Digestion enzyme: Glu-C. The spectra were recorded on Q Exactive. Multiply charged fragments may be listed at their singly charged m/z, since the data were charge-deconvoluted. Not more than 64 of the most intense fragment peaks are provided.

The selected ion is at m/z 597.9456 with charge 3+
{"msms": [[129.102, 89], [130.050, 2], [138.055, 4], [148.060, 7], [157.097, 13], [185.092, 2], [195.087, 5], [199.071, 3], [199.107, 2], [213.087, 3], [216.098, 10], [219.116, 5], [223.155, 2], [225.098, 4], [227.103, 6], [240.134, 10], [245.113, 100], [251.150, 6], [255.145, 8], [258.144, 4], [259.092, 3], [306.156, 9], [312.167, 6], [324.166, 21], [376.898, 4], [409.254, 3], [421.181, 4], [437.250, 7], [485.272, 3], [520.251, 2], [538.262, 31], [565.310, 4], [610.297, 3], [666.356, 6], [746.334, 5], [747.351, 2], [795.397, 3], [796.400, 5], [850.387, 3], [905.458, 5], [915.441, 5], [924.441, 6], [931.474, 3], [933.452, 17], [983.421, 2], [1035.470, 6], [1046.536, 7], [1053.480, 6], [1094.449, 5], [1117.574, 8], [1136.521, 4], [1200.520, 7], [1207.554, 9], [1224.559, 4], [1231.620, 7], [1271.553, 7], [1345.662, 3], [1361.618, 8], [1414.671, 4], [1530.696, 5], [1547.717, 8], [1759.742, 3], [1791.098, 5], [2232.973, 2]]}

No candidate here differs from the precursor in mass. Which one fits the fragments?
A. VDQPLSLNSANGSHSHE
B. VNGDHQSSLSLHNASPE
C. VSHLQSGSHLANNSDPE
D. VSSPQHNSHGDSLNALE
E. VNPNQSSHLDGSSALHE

Answer: C (VSHLQSGSHLANNSDPE).

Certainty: very strong
Explained peaks:
245.11  y2+
324.17  b3+
933.45  b9+
216.10  int. QS
306.16  b3-H2O+
1547.72  b15+
1117.57  b11+
1231.62  b12+
1046.54  b10+
437.25  b4+
148.06  y1+
251.15  int. HL
227.10  y2-H2O+
915.44  b9-H2O+
905.46  a9+
1530.70  b15-NH3+
796.40  b8+
225.10  int. SH
1414.67  b14-H2O+
565.31  b5+
1345.66  b13+
409.25  a4+
213.09  int. DP
185.09  int. DP-CO
130.05  y1-H2O+
223.16  int. HL-CO